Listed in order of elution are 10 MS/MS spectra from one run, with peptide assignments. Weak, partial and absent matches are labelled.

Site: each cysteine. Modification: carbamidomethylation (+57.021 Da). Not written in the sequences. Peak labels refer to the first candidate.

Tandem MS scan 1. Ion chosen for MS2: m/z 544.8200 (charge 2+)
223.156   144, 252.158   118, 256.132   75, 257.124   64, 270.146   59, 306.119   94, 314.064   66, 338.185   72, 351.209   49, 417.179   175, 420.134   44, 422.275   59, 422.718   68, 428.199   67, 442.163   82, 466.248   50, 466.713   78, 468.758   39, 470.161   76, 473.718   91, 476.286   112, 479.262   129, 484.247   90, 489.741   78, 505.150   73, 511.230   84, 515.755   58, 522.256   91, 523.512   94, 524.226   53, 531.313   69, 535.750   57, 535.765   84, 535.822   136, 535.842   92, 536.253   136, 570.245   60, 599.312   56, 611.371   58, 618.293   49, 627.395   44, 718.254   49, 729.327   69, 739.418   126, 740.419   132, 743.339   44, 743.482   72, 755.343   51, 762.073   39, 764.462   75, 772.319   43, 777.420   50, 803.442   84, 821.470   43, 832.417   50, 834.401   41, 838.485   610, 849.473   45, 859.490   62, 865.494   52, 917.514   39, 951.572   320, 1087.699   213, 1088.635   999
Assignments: 739.418 y6, 838.485 y7, 951.572 y8, 476.286 y8^2, 479.262 b4, 821.470 y7-NH3, 223.156 a2, 535.822 precursor-H2O^2, 1088.635 precursor
Match: HIVELGHKR [98%]

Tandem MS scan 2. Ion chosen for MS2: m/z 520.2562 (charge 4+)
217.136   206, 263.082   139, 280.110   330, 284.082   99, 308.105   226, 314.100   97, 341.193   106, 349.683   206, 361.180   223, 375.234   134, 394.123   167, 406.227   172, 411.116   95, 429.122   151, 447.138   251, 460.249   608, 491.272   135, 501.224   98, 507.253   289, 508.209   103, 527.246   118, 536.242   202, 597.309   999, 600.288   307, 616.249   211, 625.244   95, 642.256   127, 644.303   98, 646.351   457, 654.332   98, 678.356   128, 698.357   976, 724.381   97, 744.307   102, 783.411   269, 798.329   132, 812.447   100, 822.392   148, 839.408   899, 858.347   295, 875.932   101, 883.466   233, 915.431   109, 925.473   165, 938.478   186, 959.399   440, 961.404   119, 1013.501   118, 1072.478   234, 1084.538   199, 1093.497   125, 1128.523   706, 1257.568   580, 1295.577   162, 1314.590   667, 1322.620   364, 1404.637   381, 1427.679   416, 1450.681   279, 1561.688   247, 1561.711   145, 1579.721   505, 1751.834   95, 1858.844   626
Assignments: 341.193 y3, 501.224 y4, 616.249 y5, 744.307 y6, 858.347 y8, 959.399 y9, 1072.478 y10, 1322.620 y12, 1450.681 y14, 1579.721 y15, 527.246 y15^3, 1561.711 y15-H2O
Match: LSQAVEGAHLLTGGQDCHGK [99%]

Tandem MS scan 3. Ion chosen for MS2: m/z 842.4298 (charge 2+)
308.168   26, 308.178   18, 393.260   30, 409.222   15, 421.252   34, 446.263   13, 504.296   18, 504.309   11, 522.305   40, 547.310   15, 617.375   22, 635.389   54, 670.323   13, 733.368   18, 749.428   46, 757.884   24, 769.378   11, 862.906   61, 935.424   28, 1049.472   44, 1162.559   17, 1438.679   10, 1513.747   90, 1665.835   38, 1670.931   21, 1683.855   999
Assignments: 446.263 y4, 547.310 y5, 733.368 y7, 935.424 y9, 1049.472 y10, 1162.559 y11, 1513.747 y14, 308.168 b3, 421.252 b4, 522.305 b5, 635.389 b6, 749.428 b7, 1438.679 b14, 769.378 b15^2, 504.296 b5-H2O, 617.375 b6-H2O, 393.260 a4, 1683.855 precursor, 409.222 internal-GHLT
Match: IGHLTINSDGETAEVK [99%]

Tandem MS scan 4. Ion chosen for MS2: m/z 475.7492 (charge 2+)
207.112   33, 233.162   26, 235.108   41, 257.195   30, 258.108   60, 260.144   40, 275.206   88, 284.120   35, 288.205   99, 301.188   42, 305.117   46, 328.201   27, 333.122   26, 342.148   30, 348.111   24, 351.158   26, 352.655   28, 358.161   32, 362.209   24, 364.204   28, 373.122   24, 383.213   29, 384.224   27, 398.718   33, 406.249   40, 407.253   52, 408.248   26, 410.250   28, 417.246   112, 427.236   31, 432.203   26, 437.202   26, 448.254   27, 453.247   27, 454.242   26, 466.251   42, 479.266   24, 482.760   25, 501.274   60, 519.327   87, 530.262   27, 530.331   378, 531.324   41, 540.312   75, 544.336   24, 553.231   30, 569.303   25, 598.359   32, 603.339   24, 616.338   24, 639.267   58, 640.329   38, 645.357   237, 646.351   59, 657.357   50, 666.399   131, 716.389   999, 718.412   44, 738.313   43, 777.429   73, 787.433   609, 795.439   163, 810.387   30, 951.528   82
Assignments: 288.205 y2, 417.246 y3, 530.331 y4, 645.357 y5, 716.389 y6, 787.433 y7, 235.108 b2, 207.112 a2, 258.108 internal-AAD, 358.161 internal-DIE
Match: YAADIEIR [99%]

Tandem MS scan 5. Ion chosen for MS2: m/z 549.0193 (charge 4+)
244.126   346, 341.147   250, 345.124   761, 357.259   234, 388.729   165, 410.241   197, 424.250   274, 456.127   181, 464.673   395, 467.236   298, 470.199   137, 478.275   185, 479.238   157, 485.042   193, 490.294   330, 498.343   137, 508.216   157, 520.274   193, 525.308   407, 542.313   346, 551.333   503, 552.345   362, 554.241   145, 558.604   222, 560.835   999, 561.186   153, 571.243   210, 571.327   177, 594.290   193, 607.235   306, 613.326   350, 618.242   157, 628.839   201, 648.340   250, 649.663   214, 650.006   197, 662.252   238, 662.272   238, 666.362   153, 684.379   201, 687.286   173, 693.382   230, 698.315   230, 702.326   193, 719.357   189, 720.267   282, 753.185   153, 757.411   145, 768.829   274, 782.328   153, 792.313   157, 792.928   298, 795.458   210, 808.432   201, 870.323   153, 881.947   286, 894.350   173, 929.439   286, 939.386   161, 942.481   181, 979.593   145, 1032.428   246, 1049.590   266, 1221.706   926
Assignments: 551.333 y5, 666.362 y6, 525.308 y10^2, 560.835 y11^2, 1221.706 y12, 757.411 y14^2, 388.729 y7-H2O^2, 684.379 y13-NH3^2, 662.272 b6-H2O, 345.124 internal-PSC
Match: FTPSCSEYTAAALKDHGPLK [90%]

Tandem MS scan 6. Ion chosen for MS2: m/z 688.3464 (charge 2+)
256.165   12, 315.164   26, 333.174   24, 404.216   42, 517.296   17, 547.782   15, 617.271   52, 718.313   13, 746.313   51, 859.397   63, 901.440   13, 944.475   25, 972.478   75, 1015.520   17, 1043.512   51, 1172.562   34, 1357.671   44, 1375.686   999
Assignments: 333.174 y3, 404.216 y4, 972.478 b10, 1043.512 b11, 1172.562 b12, 315.164 y3-H2O, 1015.520 y10-H2O, 1375.686 precursor
Match: DGAVDGTVRTAEGK [60%]

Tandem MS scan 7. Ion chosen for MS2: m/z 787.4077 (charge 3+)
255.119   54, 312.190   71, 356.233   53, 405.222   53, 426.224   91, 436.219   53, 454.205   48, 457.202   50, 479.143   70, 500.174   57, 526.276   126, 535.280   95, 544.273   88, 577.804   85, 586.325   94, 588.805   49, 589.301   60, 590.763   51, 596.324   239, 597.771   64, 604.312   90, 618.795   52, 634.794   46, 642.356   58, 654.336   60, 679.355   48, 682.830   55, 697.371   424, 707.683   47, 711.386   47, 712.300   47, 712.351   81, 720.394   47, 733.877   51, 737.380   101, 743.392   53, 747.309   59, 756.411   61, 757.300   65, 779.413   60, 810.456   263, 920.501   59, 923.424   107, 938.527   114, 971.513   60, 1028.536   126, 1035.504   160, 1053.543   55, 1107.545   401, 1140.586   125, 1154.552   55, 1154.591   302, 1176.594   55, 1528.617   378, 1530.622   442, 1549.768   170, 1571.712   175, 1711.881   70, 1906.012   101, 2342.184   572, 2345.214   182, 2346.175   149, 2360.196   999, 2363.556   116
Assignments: 426.224 y3, 596.324 y5, 697.371 y6, 810.456 y7, 938.527 y8, 1053.543 y9, 1154.591 y10, 577.804 y10^2, 457.202 b4, 923.424 b8, 1107.545 b10, 654.336 b12^2, 679.355 y6-H2O, 920.501 y8-H2O, 1549.768 y14-NH3, 2360.196 precursor
Match: NNLDHSLELAVTDQLTGLHNR [90%]

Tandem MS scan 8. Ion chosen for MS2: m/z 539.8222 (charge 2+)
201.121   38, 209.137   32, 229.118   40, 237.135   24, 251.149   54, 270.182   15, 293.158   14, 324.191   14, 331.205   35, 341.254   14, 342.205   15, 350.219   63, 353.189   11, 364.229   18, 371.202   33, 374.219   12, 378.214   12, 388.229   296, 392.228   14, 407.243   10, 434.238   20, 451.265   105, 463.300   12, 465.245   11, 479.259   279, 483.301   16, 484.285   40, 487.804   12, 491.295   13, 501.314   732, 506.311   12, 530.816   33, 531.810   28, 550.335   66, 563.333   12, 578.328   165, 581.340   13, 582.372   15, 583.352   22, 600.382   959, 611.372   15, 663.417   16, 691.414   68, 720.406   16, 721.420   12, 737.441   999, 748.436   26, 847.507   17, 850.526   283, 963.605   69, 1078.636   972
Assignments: 331.205 y3, 388.229 y4, 501.314 y5, 600.382 y6, 737.441 y7, 850.526 y8, 963.605 y9, 229.118 b2, 342.205 b3, 479.259 b4, 578.328 b5, 691.414 b6, 748.436 b7, 847.507 b8, 371.202 y4-NH3, 484.285 y5-NH3, 583.352 y6-NH3, 720.406 y7-NH3, 324.191 b3-H2O, 201.121 a2, 451.265 a4, 550.335 a5, 663.417 a6, 530.816 precursor-H2O^2, 1078.636 precursor, 237.135 internal-HV, 251.149 internal-LH, 270.182 internal-VLG, 350.219 internal-LHV, 407.243 internal-HVLG, 463.300 internal-LLHV
Match: DLLHVLGVGR [99%]

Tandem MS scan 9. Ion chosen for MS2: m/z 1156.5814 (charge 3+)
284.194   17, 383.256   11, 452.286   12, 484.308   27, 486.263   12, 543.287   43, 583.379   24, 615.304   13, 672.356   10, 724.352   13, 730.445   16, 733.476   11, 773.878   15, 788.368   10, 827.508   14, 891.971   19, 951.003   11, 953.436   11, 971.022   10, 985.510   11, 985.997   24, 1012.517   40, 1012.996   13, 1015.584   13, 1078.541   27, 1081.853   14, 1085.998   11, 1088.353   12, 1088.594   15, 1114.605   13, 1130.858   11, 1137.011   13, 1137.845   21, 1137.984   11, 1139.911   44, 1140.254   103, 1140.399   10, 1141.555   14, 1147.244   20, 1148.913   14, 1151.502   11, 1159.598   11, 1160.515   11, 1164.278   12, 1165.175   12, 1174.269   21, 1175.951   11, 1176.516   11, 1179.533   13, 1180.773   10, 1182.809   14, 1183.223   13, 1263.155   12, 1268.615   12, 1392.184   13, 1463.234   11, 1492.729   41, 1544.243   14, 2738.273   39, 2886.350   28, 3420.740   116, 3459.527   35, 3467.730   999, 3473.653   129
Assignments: 486.263 y4, 543.287 y5, 773.878 y15^2, 2738.273 y26, 1492.729 y28^2, 284.194 b3, 484.308 b5, 583.379 b6, 730.445 b7, 827.508 b8, 1463.234 b28^2, 3467.730 precursor
Match: ILGVTVFPNADDKPPEVETPDSSAFAVQGPDVR [90%]

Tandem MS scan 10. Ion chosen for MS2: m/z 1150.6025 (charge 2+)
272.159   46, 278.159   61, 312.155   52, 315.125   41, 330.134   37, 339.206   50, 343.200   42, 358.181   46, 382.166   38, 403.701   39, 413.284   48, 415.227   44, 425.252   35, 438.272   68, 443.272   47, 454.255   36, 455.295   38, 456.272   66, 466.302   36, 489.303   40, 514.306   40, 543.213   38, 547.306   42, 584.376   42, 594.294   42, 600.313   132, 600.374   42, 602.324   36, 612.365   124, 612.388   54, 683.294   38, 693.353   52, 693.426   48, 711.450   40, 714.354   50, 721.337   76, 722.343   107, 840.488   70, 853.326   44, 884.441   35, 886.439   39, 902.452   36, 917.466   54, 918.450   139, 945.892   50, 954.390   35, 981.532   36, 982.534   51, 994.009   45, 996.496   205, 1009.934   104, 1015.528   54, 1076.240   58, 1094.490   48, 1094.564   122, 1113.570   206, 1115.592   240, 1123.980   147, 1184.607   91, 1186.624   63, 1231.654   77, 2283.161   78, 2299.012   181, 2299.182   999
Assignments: 721.337 y6, 917.466 y8, 1113.570 y10, 1184.607 y11, 272.159 b3, 343.200 b4, 612.365 b7, 711.450 b8, 840.488 b9, 722.343 y13-NH3^2, 438.272 b5-H2O, 693.426 b8-H2O
Match: TLGAIGVVEFEAPVPVSDLCAR [90%]

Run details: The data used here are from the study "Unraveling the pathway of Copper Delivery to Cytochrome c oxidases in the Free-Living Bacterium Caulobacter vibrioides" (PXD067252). The sample was prepared from Caulobacter vibrioides NA1000. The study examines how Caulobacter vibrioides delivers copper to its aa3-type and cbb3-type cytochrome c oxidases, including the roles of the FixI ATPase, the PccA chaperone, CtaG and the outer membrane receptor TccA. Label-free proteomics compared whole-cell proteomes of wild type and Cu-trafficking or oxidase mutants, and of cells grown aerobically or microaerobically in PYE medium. Sample conditions: strain: NA1000; material: whole cells. Protease used: trypsin. Instrument | timsTOF Pro.